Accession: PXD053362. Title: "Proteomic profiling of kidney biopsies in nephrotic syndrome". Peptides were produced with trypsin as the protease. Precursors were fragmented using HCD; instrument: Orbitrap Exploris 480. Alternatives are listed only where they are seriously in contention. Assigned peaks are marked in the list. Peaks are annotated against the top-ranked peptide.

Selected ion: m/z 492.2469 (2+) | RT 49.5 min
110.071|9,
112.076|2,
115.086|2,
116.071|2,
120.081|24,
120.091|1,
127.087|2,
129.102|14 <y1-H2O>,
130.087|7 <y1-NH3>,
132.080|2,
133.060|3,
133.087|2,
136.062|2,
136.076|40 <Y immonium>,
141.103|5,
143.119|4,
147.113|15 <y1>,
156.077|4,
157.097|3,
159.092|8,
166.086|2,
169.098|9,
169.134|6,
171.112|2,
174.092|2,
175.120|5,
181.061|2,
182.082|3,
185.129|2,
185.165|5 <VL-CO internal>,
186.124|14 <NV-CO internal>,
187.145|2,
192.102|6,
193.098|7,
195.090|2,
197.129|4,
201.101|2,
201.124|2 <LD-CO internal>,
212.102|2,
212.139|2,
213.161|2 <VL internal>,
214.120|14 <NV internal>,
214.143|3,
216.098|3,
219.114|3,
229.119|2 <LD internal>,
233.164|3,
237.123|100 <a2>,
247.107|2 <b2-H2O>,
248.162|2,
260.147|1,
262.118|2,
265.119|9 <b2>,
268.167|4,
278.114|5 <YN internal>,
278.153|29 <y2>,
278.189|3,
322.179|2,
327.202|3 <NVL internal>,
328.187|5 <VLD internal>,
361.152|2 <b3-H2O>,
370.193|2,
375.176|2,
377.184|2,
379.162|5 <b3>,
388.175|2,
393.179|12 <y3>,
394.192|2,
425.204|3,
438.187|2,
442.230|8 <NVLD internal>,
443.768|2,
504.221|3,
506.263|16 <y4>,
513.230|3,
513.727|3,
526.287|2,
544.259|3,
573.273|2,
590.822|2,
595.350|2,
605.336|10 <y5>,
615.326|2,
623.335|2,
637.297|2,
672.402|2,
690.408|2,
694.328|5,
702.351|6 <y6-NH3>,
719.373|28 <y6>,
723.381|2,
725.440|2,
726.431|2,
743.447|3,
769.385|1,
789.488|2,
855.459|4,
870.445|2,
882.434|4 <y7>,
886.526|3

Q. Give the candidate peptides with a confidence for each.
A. TYNVLDMK
Probability correct: 0.99

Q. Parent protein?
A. Complement C4-A (C4A, P0C0L4), residues 1383 to 1390 (shared; other genes: 1).

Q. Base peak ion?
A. Peak m/z 237.123 -> a2: the first 2 residues (TY), charge 1+, minus CO.

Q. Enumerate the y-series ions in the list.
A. y1, y2, y3, y4, y5, y6 and y7.